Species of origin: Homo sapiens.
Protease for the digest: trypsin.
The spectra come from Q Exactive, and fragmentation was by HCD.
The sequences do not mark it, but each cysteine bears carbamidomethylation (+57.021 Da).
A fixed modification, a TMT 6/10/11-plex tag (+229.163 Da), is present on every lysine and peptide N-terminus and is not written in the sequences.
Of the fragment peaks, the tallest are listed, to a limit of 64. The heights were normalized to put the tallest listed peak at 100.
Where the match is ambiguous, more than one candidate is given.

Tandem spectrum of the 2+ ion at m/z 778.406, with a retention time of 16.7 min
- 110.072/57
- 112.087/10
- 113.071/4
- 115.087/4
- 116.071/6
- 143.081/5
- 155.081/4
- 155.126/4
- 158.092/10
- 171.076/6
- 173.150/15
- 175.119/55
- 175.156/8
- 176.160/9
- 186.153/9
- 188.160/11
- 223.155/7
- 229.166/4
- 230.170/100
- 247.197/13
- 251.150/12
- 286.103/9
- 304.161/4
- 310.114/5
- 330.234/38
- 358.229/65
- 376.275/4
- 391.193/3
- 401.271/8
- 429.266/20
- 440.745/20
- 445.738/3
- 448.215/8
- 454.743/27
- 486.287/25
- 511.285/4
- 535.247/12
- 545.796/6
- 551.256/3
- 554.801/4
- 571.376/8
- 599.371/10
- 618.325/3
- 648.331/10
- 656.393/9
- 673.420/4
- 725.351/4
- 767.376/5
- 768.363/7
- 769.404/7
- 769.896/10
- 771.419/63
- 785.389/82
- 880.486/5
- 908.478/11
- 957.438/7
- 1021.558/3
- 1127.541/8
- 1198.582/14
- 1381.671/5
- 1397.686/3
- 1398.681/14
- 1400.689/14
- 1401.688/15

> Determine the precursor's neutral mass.
Applying (m/z − 1.00728) × 2 yields 1554.797 Da.

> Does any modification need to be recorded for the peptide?
Yes - deamidation on N6.

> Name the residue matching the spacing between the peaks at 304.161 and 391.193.
A gap of 87.032 fits serine (S), residue mass 87.032.

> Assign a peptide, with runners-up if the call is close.
QAGLGN(+0.98)HLSGSER (confidence 99%)

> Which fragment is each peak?
H immonium 110.072, R-NH3 immonium 112.087, y1-NH3 158.092, y1 175.119, internal HL-CO 223.155, tag ion 230.170, internal HL 251.150, y2 304.161, internal GN(+0.98)H 310.114, a1 330.234, b1 358.229, y3 391.193, a2 401.271, b2 429.266, b7-H2O(2+) 445.738, y4 448.215, b7(2+) 454.743, b3 486.287, b8(2+) 511.285, y5 535.247, b9-H2O(2+) 545.796, b9(2+) 554.801, a4 571.376, b4 599.371, y6 648.331, b5 656.393, y7-H2O 767.376, y7-NH3 768.363, precursor-H2O(2+) 769.404, precursor-NH3(2+) 769.896, b6 771.419, y7 785.389, a7 880.486, b7 908.478, y9 957.438, b8 1021.558, y11 1127.541, y12 1198.582

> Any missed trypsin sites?
None present.

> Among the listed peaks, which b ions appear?
b1, b2, b3, b4, b5, b6, b7, b8 and b9.

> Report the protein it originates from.
Transforming growth factor-beta-induced protein ig-h3 (TGFBI, Q15582), residues 397 to 409.

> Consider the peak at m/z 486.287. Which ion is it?
The peak at m/z 486.287 comes from b3, that is, the first 3 residues (QAG), charge 1+.